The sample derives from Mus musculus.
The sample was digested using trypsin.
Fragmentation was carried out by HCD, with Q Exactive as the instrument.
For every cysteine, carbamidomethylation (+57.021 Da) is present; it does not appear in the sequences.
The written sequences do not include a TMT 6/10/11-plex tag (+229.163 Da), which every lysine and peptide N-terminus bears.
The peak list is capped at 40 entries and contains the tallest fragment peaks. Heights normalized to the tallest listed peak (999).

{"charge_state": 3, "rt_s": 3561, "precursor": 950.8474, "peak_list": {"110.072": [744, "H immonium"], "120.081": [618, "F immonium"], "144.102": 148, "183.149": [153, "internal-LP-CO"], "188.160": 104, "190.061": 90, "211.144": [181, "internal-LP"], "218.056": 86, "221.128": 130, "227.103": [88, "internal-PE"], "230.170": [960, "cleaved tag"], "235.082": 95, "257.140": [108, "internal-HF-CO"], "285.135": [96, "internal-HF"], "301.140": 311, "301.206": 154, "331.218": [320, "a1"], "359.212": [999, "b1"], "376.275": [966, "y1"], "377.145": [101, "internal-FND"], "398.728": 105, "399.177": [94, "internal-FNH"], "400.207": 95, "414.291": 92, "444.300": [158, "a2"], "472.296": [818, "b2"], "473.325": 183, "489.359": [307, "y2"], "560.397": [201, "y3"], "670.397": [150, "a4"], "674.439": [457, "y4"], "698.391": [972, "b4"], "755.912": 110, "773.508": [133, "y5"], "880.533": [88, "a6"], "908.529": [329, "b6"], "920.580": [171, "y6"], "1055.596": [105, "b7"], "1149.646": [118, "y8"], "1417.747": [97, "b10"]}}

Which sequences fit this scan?
ELPEPLFTFNHFNDFVNAIK
Assignment confidence: 0.99

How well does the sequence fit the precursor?
The theoretical value, m/z 950.8459, yields a relative error of +1.6 ppm.

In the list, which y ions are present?
y1, y2, y3, y4, y5, y6 and y8.

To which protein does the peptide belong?
Rho GTPase-activating protein 12 (Arhgap12, Q8C0D4), residues 728 to 747.